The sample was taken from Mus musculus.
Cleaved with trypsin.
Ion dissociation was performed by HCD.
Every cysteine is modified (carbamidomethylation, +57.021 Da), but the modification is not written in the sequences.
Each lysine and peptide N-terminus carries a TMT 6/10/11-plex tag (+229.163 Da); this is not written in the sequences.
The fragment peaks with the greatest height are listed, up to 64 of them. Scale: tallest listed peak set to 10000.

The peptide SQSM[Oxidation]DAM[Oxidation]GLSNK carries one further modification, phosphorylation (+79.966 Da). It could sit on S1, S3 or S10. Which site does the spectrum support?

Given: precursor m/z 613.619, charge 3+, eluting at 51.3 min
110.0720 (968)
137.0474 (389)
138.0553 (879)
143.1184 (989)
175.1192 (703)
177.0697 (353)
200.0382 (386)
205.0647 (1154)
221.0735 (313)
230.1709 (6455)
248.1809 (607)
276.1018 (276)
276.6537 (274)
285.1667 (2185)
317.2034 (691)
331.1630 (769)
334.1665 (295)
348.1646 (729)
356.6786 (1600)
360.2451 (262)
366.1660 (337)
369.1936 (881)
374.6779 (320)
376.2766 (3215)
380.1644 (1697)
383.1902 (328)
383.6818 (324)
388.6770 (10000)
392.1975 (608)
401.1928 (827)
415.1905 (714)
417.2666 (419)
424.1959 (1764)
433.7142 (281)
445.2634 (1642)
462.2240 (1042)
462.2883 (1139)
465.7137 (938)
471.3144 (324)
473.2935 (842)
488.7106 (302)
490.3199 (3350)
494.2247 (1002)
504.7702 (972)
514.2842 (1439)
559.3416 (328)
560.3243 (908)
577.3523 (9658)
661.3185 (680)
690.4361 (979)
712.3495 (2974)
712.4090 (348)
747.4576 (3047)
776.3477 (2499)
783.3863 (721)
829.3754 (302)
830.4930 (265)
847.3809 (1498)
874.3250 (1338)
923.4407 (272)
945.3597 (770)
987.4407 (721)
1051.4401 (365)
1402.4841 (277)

The modification resides on S3; written in full, SQS[Phospho]M[Oxidation]DAM[Oxidation]GLSNK. Judged by b_1 at 317.2034 and b_2 at 445.2634, the fit is to S3 and not to S1. Agreement with y_3 at 577.3523, y_5 at 747.4576 and b_5 at 874.3250 is found for S3 but not for S10.

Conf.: high, 99%
Marked peaks: 376.2766 [y_1] | 490.3199 [y_2] | 577.3523 [y_3] | 690.4361 [y_4] | 747.4576 [y_5] | 317.2034 [b_1] | 445.2634 [b_2] | 874.3250 [b_5] | 945.3597 [b_6] | 473.2935 [y_2-17] | 559.3416 [y_3-18] | 560.3243 [y_3-17] | 830.4930 [y_6-64] | 514.2842 [b_3-98] | 661.3185 [b_4-98] | 776.3477 [b_5-98] | 847.3809 [b_6-98] | 1051.4401 [b_8-98] | 417.2666 [a_2] | 177.0697 [internal-M[Oxidation]G-28] | 205.0647 [internal-M[Oxidation]G] | 276.1018 [internal-AM[Oxidation]G] | 230.1709 [intact tag]